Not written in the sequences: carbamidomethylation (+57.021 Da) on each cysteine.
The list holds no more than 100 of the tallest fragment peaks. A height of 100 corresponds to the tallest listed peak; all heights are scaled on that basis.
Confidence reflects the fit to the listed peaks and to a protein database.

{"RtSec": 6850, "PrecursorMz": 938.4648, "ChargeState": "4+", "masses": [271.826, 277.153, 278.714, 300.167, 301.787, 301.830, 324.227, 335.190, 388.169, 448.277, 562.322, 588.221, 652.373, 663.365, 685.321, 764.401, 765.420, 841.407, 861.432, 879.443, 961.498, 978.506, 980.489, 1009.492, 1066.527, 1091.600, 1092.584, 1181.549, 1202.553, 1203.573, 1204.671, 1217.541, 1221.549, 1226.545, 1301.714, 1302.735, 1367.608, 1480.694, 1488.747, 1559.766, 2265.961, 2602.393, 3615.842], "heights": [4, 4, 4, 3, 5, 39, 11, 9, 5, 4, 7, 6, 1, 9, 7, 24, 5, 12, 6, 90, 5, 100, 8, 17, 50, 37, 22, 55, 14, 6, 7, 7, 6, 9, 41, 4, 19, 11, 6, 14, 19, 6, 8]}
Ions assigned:
PIL internal 324.227
y3+ 335.190
y4+ 448.277
y5+ 562.322
b6+ 588.221
y6+ 663.365
y7+ 764.401
y8-H2O+ 861.432
y8+ 879.443
y9-NH3+ 961.498
y9+ 978.506
y10+ 1091.600
b22-NH3++ 1181.549
y11+ 1204.671
y12+ 1301.714
b21+ 2265.961
Leading candidate: SEEGNADTSPEEWEAQLAHLALAPILVDTTNLTSK, 90%
Mods: none
Monoisotopic mass: 3749.8272 Da
Mass error: +0.8 ppm
Explained intensity: 59%
Bonds covered: 12 of 34
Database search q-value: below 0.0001
Species: Sordaria macrospora
Neutral mass: 3749.830 Da

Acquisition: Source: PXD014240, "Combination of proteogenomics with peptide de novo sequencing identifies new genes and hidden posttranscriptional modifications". Source organism: Sordaria macrospora. Conditions of this sample: strain: R19027 (wild type); genotype: wild type; genome: PRJNA391581; material: mycelium; time: 7 days; medium: BMM liquid medium; method: trypsin digestion, pH 8. enzyme=trypsin.